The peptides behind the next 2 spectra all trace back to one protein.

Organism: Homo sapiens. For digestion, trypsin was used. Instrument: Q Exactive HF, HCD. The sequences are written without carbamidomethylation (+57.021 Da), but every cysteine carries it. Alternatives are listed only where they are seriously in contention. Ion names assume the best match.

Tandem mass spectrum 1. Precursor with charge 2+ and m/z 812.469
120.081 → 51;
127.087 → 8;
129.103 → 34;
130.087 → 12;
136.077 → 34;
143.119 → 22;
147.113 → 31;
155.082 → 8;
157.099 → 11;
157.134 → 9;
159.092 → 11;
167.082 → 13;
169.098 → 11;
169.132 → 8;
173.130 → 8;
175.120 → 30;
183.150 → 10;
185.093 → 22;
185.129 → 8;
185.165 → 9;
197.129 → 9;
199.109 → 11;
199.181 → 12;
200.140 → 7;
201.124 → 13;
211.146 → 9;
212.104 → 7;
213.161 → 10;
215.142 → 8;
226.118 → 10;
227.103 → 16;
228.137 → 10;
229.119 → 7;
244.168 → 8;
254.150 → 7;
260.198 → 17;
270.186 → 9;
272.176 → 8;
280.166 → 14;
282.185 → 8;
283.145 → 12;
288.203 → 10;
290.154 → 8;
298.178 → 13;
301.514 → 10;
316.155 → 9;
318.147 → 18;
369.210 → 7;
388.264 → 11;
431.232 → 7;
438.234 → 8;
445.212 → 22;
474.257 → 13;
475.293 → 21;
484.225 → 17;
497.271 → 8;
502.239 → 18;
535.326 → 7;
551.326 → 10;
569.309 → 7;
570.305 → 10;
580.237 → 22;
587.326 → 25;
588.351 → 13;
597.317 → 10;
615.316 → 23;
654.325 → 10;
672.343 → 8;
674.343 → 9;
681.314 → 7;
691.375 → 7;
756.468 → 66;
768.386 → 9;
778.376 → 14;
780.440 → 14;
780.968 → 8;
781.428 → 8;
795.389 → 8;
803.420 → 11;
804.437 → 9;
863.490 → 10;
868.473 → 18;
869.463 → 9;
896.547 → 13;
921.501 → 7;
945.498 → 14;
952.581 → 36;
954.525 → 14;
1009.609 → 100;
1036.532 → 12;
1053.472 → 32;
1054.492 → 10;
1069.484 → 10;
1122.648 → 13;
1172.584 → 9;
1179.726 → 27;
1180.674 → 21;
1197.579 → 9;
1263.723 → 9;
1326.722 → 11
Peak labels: 1009.609 is y11+; 756.468 is y8+; 952.581 is y10+; 129.103 is y1-H2O+; 147.113 is y1+; 1179.726 is y13+; 587.326 is a6+; 615.316 is b6+; 185.093 is b2+; 445.212 is b4+; 475.293 is y5+; 868.473 is b9+; 318.147 is IM[Oxidation]G internal; 502.239 is b5+; 484.225 is b5-H2O+; 260.198 is y2+; 280.166 is b3-H2O+; 167.082 is b2-H2O+; 298.178 is b3+; 130.087 is y1-NH3+; 1036.532 is b11+; 157.099 is a2+; 1326.722 is y14+; 228.137 is GIG internal; 597.317 is b6-H2O+; 654.325 is b7-H2O+; 270.186 is a3+; 282.185 is PAI internal; 438.234 is b5-CH4SO+; 497.271 is PAISGA internal; 672.343 is b7+; 254.150 is GPV internal; 431.232 is IM[Oxidation]GI internal
Best candidate: PSIM[Oxidation]GIGPVPAISGALK [very high]

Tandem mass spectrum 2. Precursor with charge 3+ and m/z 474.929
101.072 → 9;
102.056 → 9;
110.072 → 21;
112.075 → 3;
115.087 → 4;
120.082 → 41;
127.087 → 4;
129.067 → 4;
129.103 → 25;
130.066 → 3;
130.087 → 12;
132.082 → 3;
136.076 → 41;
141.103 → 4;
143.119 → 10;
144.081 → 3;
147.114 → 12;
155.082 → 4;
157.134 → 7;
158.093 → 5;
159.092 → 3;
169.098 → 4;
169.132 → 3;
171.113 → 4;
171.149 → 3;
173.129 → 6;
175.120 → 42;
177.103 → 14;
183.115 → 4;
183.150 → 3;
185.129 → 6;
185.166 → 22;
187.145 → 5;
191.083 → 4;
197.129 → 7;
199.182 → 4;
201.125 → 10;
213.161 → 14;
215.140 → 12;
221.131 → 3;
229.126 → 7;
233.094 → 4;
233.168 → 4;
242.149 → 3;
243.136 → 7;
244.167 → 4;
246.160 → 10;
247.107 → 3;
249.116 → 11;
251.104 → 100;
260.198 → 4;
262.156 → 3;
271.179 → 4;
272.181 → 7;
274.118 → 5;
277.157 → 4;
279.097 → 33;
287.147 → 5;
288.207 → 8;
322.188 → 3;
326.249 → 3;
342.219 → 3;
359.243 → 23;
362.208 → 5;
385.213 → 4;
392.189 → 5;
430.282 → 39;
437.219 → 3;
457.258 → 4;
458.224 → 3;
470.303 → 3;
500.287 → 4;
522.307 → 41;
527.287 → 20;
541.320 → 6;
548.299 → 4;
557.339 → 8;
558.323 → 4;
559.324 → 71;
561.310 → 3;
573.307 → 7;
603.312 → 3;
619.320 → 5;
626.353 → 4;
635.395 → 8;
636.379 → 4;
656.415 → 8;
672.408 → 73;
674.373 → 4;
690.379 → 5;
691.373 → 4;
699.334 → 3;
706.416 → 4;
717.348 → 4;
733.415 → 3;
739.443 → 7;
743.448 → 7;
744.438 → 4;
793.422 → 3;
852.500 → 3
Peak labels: 175.120 is y1+; 136.076 is imm Y; 522.307 is y4+; 359.243 is y3+; 185.166 is a2+; 213.161 is b2+; 246.160 is y2+; 101.072 is imm Q; 635.395 is y5+; 158.093 is y1-NH3+; 717.348 is b7+; 699.334 is b7-H2O+; 342.219 is y3-NH3+
Best candidate: VLQSSSDAIYLAR [very high]

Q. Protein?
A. 3-ketoacyl-CoA thiolase, mitochondrial (ACAA2, P42765).

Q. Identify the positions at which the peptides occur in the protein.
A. VLQSSSDAIYLAR (59-71), PSIMGIGPVPAISGALK (289-305).

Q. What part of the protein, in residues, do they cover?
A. 8% of the protein: 30 of 397 residues.